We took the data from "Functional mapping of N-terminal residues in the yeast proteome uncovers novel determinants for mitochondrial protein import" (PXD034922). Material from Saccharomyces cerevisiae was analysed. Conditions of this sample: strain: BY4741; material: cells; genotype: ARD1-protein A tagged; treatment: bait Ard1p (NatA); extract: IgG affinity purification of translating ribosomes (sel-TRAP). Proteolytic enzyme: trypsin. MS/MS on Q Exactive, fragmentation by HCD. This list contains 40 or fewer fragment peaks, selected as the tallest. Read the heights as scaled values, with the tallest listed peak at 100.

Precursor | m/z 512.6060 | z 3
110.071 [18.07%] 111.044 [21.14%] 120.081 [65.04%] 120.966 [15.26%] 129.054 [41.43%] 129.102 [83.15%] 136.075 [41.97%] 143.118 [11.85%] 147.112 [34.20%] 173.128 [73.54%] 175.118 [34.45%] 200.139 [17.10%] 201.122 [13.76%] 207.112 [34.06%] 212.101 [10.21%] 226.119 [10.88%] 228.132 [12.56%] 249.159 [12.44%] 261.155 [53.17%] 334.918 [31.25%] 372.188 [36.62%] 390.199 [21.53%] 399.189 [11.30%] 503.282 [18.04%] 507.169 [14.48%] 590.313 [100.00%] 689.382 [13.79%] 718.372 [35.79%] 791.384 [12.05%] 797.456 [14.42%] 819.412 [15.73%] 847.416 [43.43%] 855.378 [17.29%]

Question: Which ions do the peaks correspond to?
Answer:
- 147.112: y1 +K
- 261.155: y2 +N
- 390.199: y3 +E
- 503.282: y4 +I
- 590.313: y5 +S
- 689.382: y6 +V
- 399.189: y10^3
- 718.372: b6
- 847.416: b7 +E
- 129.102: y1-H2O
- 372.188: y3-H2O
- 173.128: int(SI-CO)
- 201.122: int(SI)
- 507.169: int(FDDE)
- 120.081: F immonium

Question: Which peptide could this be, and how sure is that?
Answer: KIVFDDEVSIENK
Conf.: 90%
Not ruled out: nothing close